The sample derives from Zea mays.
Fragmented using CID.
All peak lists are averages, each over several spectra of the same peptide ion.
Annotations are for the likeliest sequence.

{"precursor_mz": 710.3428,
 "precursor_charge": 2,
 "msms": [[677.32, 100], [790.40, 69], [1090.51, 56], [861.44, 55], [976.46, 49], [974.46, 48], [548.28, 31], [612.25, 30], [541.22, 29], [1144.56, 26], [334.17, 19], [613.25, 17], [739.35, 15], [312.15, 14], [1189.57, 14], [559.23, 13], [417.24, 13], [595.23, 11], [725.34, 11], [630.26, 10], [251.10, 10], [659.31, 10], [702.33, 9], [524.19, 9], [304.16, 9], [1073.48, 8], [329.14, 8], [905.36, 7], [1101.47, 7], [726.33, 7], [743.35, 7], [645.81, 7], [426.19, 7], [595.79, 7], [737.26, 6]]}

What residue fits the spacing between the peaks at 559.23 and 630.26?
The difference is 71.03, which corresponds to alanine (A), residue mass 71.04.

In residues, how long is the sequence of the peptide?
12 residues long.

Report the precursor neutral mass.
1418.671 Da, from (m/z − 1.00728) × 2.

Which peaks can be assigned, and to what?
304.16 [y2 +ER]; 417.24 [y3 +L]; 548.28 [y4 +M]; 677.32 [y5 +E]; 790.40 [y6 +I]; 861.44 [y7 +A]; 976.46 [y8 +D]; 1090.51 [y9 +N]; 1189.57 [y10 +V]; 645.81 [y11²⁺ +T]; 559.23 [b5]; 630.26 [b6 +A]; 743.35 [b7 +I]; 659.31 [y5-H2O]; 1073.48 [y9-NH3]; 312.15 [b3-H2O]; 426.19 [b4-H2O]; 541.22 [b5-H2O]; 612.25 [b6-H2O]; 725.34 [b7-H2O]; 329.14 [internal VND]; 613.25 [b6-H2O iso1]; 726.33 [b7-H2O iso1]

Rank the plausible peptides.
ETVNDAIEMLER
Match probability: 99%

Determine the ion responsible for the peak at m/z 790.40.
The peak at m/z 790.40 is assigned to y6, which represents the last 6 residues (IEMLER), charge 1+.

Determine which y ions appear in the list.
y2, y3, y4, y5, y6, y7, y8, y9, y10 and y11.

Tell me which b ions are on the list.
b5, b6 and b7.

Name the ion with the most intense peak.
The ion y5 gives the peak at m/z 677.32; it corresponds to the last 5 residues (EMLER), charge 1+.